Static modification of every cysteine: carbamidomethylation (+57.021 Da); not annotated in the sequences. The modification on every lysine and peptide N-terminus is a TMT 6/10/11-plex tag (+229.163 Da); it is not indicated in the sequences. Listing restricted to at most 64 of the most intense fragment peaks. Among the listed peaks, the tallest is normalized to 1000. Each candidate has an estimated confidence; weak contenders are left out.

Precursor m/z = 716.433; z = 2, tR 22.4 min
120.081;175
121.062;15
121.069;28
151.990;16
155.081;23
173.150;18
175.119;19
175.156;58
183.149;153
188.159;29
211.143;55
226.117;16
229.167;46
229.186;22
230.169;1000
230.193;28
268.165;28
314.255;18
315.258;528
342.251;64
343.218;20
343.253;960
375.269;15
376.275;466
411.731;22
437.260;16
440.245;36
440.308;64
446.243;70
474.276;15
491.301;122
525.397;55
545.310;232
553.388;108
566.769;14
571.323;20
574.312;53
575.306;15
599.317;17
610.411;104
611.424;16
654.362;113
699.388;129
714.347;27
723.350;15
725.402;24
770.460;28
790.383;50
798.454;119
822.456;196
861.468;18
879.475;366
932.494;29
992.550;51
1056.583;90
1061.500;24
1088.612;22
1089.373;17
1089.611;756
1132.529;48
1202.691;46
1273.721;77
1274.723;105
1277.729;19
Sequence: LPIGPAYDK [99%]
Matched intensity: 79% | Protein match: Probable cytosol aminopeptidase (pepA, A0A5P6NDS8) | Species: Qipengyuania flava | Measured neutral mass: 1430.851 Da | Order not shown by the fragments: none
Fragment assignments:
155.08  int. GP
183.15  int. PI-CO
211.14  int. PI
226.12  int. GPA
230.17  tag ion
268.17  int. PIG
315.26  a1
343.25  b1
376.28  y1
411.73  y5^2
440.25  y6^2
440.31  b2
474.28  y2-NH3
491.30  y2
525.40  a3
545.31  y8^2
553.39  b3
599.32  int. PIGPAY
610.41  b4
654.36  y3
725.40  y4
822.46  y5
861.47  y6-H2O
879.48  y6
992.55  y7
1056.58  b8
1089.61  y8
Probable co-eluting peptide: TDVPGVFAAGDVTDHVYR (3+), giving y1 175.12, b2 446.24, y4 574.31, b5 699.39, y6 790.38, b6 798.45, y9 1061.50, y10 1132.53

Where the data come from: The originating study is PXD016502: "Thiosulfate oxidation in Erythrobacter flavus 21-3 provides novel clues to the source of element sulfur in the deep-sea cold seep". This one is from Qipengyuania flava. The sample: strain: 21-3; genome: CP032228; material: cells; genotype: wild type; medium: 2216E marine broth in artificial seawater. The proteins were cleaved with trypsin. Instrument used: Q Exactive Plus. Fragmentation used: HCD.